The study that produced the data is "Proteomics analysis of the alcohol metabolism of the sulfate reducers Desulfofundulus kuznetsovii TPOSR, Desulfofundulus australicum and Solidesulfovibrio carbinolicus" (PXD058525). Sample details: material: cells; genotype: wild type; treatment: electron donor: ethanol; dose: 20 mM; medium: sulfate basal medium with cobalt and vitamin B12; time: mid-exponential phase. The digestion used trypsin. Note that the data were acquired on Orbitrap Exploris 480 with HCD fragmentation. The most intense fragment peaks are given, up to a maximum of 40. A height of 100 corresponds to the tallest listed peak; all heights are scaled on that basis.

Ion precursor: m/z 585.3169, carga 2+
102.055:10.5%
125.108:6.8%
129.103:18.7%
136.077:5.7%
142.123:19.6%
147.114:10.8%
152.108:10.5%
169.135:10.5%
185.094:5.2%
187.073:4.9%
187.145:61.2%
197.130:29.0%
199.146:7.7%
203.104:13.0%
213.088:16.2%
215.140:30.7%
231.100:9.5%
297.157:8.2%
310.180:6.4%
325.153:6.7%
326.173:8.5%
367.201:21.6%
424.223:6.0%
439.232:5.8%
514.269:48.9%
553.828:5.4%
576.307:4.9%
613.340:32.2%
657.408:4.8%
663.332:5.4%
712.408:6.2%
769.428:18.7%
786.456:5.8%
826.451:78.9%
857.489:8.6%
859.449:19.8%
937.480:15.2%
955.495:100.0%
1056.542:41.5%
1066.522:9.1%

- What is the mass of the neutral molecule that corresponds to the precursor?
  Subtract 1.00728 from the m/z and multiply the result by 2: 1168.619 Da.

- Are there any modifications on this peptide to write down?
  Nope.

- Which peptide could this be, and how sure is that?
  {"LTEGGVVFGYK": "99%"}

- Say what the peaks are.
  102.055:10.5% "E immonium"
125.108:6.8% "?"
129.103:18.7% "y1-H2O"
136.077:5.7% "Y immonium"
142.123:19.6% "?"
147.114:10.8% "y1"
152.108:10.5% "?"
169.135:10.5% "?"
185.094:5.2% "?"
187.073:4.9% "internal EG"
187.145:61.2% "a2"
197.130:29.0% "b2-H2O"
199.146:7.7% "internal VV"
203.104:13.0% "internal TE-CO"
213.088:16.2% "internal TE-H2O"
215.140:30.7% "b2"
231.100:9.5% "internal TE"
297.157:8.2% "?"
310.180:6.4% "y2"
325.153:6.7% "?"
326.173:8.5% "b3-H2O"
367.201:21.6% "y3"
424.223:6.0% "?"
439.232:5.8% "?"
514.269:48.9% "y4"
553.828:5.4% "?"
576.307:4.9% "prec-H2O^2"
613.340:32.2% "y5"
657.408:4.8% "?"
663.332:5.4% "?"
712.408:6.2% "y6"
769.428:18.7% "y7"
786.456:5.8% "?"
826.451:78.9% "y8"
857.489:8.6% "?"
859.449:19.8% "?"
937.480:15.2% "y9-H2O"
955.495:100.0% "y9"
1056.542:41.5% "y10"
1066.522:9.1% "?"

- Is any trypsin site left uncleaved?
  No missed cleavages.

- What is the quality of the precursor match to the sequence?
  The error is +5.5 ppm, given a calculated m/z of 585.3137.